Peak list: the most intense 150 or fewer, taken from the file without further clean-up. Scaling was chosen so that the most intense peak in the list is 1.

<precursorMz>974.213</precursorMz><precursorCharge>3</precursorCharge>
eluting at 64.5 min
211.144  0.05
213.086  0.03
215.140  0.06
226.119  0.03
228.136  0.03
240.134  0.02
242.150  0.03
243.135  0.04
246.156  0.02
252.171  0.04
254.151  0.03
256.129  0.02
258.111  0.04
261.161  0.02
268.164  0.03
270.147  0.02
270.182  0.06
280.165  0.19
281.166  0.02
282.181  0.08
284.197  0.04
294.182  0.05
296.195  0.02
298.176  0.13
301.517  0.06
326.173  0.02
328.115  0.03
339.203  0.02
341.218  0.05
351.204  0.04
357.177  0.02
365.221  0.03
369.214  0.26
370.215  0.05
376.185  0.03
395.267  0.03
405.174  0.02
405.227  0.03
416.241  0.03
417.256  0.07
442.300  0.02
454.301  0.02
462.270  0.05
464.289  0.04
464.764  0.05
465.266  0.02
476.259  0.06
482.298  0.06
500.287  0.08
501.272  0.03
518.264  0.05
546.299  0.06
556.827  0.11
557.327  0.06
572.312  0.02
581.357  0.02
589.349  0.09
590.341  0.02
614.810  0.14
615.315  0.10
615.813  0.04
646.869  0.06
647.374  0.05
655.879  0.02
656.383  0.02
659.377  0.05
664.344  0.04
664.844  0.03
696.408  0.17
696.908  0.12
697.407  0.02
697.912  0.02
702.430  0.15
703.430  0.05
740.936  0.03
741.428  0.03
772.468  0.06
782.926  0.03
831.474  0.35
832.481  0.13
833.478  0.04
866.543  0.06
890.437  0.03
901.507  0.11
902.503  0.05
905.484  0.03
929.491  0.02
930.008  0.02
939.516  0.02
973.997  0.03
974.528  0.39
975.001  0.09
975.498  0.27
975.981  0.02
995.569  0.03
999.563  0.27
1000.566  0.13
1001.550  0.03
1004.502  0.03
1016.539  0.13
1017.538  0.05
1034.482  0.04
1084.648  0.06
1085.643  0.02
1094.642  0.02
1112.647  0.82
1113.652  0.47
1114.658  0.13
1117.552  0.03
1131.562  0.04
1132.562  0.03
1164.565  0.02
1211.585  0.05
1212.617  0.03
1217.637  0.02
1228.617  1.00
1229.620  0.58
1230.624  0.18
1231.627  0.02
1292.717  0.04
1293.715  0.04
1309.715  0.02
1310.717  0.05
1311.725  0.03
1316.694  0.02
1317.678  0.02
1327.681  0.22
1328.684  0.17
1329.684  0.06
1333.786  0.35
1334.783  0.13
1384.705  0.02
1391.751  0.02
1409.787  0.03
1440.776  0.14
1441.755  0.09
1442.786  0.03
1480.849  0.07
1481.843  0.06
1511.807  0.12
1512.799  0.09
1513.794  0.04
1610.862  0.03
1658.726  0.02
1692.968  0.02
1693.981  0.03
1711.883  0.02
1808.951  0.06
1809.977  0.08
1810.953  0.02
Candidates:
* HGPLALIEPALPTVAIVPDDELLEKNR | very strong, 99%
Mods: none
Formula: C132H218N34O40
Intensity explained: 73%
Bonds covered: 20 of 26
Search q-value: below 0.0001
Taxon: Streptomyces peucetius
Neutral mass: 2919.617 Da
Stretches of unproven order: H1-L4, P12-T13, K25-R27
Fragment matches: y3 (417.256), y4 (546.299), y5 (659.377), y6 (772.468), y7 (901.507), y8 (1016.539), y9 (1131.562), y10 (1228.617), y10 2+ (614.810), y11 (1327.681), y11 2+ (664.344), y12 (1440.776), y13 (1511.807), y14 (1610.862), y16 (1808.951), b4 (405.227), b5 (476.259), b6 (589.349), b7 (702.430), b8 (831.474), b8 2+ (416.241), b9 2+ (464.764), b10 (999.563), b10 2+ (500.287), b11 (1112.647), b11 2+ (556.827), b13 2+ (655.879), b15 (1480.849), b15 2+ (740.936), y10-NH3 (1211.585), b11-H2O (1094.642), b13-H2O (1292.717), b13-H2O 2+ (646.869), b14-H2O 2+ (696.408), b20-H2O 2+ (1001.550), a11 (1084.648), internal PL (211.144), internal PD (213.086), internal IE-CO (215.140), internal IE (243.135), internal GPL (268.164), internal PTV-H2O (280.165), internal PLA (282.181), internal VAI (284.197), internal PTV (298.176), internal PDD (328.115), internal GPLA (339.203), internal PTVA (369.214), internal PLAL (395.267), internal PTVAI (482.298), internal PTV-H2O isotope (281.166), internal PTVA isotope (370.215), b9 2+ isotope (465.266), b11 2+ isotope (557.327), y10 2+ isotope (615.315), y10 2+ 2nd isotope (615.813), b13-H2O 2+ isotope (647.374), b13 2+ isotope (656.383), y11 2+ isotope (664.844), b14-H2O 2+ isotope (696.908), b14-H2O 2+ 2nd isotope (697.407), b14-H2O 2+ 3rd isotope (697.912), b7 isotope (703.430), b8 isotope (832.481), b8 2nd isotope (833.478), y7 isotope (902.503), b10 isotope (1000.566), y8 isotope (1017.538), a11 isotope (1085.643), b11 isotope (1113.652), b11 2nd isotope (1114.658), y9 isotope (1132.562), y10 isotope (1229.620), y10 2nd isotope (1230.624), y10 3rd isotope (1231.627), b13-H2O isotope (1293.715), y11 isotope (1328.684), y11 2nd isotope (1329.684), b15 isotope (1481.843), y13 isotope (1512.799), y13 2nd isotope (1513.794)

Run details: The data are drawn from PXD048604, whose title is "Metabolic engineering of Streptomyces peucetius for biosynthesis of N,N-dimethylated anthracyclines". The sample comes from Streptomyces peucetius subsp. caesius. The proteins underwent trypsin digestion. Measured on Q Exactive HF (HCD).